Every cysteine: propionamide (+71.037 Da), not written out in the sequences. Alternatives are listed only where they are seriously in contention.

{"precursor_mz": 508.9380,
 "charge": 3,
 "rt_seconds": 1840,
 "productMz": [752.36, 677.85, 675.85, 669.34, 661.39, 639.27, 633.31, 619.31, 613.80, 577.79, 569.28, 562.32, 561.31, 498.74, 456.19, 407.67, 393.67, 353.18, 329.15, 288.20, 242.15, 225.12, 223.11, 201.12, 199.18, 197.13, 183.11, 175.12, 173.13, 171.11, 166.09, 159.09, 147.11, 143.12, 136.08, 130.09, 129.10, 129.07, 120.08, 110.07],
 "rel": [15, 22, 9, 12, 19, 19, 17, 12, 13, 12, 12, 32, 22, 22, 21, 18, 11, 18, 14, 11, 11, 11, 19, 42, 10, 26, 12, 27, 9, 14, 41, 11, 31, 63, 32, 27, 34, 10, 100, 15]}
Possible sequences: no confident match
Observed mass: 1523.792 Da

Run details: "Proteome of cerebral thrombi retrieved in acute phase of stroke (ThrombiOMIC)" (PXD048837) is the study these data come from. The sample analysed here came from Homo sapiens. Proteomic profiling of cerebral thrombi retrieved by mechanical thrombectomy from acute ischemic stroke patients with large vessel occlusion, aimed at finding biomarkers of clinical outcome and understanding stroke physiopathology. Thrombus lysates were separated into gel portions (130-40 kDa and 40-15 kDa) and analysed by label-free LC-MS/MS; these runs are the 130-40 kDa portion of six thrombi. Sample conditions: material: cerebral thrombus; clinical group: acute ischemic stroke with large vessel occlusion; treatment: mechanical thrombectomy; extract: gel portion 130-40 kDa, in-gel tryptic digest. Proteolysis: trypsin. Measured on Q Exactive (HCD).